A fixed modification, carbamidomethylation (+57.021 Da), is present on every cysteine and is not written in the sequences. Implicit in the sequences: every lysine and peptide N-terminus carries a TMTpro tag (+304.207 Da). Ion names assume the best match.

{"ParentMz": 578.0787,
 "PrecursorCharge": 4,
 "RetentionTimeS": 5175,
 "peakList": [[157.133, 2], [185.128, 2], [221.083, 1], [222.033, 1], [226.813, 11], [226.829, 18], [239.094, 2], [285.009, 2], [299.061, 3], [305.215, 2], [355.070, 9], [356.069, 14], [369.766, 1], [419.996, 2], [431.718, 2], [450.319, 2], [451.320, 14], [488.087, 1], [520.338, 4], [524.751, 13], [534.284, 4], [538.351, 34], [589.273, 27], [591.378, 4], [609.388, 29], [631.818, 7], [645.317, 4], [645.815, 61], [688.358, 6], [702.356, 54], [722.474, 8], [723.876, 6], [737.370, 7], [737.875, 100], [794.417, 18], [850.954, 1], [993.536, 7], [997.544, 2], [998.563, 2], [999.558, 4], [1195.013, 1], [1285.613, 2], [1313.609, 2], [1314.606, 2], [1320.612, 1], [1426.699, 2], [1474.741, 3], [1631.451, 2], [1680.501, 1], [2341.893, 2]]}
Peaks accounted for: {"737.875": "b11^2+", "645.815": "b9^2+", "702.356": "b10^2+", "538.351": "y2", "609.388": "y3", "589.273": "b8^2+", "794.417": "b12^2+", "451.320": "y1", "524.751": "b7^2+", "722.474": "y4", "534.284": "b2", "520.338": "y2-H2O", "591.378": "y3-H2O", "1474.741": "b11", "157.133": "internal LA-CO", "305.215": "intact tag", "185.128": "internal LA", "431.718": "b5^2+", "850.954": "b13^2+"}
Peptide: NDGRDADELLAILASK
P(correct): 99%
Modified residues: only the fixed ones | Chemical formula: C87[13C]14H171N23[15N]4O33 | Error: -1.2 ppm | Cleavages seen: 11 of 15 | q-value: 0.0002 | Residues the ladder does not order: N1-D2, G3-D5, A6-D7

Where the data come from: The proteins were cleaved with trypsin. What were the spectra measured on? Orbitrap Fusion Lumos.